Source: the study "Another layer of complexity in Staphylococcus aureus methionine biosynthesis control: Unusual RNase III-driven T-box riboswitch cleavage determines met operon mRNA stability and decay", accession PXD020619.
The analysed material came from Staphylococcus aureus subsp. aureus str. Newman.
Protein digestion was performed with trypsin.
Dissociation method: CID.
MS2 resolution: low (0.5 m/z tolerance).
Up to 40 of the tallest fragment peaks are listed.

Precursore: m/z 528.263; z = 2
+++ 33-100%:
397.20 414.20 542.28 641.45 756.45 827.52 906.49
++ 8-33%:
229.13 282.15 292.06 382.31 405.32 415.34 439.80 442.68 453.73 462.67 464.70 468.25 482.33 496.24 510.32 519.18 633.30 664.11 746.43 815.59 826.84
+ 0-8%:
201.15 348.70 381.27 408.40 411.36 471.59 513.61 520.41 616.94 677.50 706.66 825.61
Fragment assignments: 292.06: y2+ +C(+57.02)L | 405.32: y3+ +L | 542.28: y4+ +H | 641.45: y5+ +V | 756.45: y6+ +D | 827.52: y7+ +A | 414.20: y7++ | 229.13: b2+ +EV | 282.15: b3-H2O+ | 397.20: b4-H2O+ | 496.24: b5-H2O+ | 633.30: b6-H2O+ | 746.43: b7-H2O+ | 906.49: b8-H2O+ | 201.15: a2+ | 519.18: prec-H2O++
Likeliest peptide: EVADVHLC(+57.02)L
How sure: 99%
Mods: carbamidomethylation on C8 | Monoisotopic mass: 1054.5117 Da | Explained intensity: 68% | Bonds covered: 6 of 8 | Protein: 4-amino-4-deoxychorismate lyase (pabC, A0A0H3KBG6) | Residues: 194-202 | Measured neutral mass: 1054.511 Da